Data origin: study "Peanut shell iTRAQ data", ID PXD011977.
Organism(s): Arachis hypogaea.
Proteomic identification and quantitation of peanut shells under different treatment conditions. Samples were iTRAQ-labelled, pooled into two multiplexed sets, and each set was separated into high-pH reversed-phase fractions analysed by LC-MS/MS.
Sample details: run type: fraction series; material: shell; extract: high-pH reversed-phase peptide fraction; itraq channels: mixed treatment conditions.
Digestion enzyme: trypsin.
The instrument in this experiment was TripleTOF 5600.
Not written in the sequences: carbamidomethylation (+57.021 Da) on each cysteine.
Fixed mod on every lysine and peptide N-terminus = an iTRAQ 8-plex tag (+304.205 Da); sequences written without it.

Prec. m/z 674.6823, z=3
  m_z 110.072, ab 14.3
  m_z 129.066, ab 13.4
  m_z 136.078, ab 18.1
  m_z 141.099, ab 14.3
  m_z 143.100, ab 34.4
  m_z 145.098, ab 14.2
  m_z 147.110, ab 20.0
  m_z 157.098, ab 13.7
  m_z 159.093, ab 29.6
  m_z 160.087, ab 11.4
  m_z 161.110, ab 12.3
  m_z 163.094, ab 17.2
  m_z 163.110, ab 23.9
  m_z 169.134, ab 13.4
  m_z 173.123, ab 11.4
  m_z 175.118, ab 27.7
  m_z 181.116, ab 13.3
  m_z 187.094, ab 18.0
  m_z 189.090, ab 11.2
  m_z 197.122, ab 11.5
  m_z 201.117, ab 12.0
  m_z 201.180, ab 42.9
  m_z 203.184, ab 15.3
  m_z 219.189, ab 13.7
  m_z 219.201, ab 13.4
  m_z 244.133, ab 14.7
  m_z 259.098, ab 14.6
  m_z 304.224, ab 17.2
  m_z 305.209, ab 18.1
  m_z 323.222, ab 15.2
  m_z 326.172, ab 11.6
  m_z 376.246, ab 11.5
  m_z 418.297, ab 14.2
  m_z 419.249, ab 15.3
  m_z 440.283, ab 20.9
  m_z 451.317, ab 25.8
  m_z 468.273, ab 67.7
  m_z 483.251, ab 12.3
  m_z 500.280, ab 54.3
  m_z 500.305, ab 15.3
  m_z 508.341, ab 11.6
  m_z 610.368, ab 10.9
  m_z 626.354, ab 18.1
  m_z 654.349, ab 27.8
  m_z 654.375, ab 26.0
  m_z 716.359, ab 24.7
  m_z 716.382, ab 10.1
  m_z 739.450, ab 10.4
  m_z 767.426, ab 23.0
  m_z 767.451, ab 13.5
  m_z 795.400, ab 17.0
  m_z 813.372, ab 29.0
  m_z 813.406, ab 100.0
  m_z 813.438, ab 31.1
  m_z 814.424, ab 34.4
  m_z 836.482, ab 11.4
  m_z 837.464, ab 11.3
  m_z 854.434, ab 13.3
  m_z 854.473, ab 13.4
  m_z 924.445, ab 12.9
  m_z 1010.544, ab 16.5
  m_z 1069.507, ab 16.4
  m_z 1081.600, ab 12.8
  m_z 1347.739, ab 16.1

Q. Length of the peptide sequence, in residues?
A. A total of 15 residues.

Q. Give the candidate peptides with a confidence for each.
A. YWLSVGAQPSEPVER (confidence 0.99)

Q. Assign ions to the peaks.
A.
175.12	y1
500.28	y4
716.36	y6
813.41	y7
1069.51	y10
468.27	b1
654.35	b2
767.45	b3
854.47	b4
1010.54	b6
1081.60	b7
483.25	y4-NH3
795.40	y7-H2O
924.45	y8-NH3
440.28	a1
626.35	a2
739.45	a3
129.07	int(GA)
157.10	int(VG)
136.08	Y immonium
159.09	W immonium
305.21	cleaved tag

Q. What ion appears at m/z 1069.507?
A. The peak at m/z 1069.507 comes from y10, that is, the last 10 residues (GAQPSEPVER), charge 1+.

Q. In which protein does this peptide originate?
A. 30S ribosomal protein S16 (Ahy_A01g003641, A0A445ETH1), residues 155 to 169.

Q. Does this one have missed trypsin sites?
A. There are none.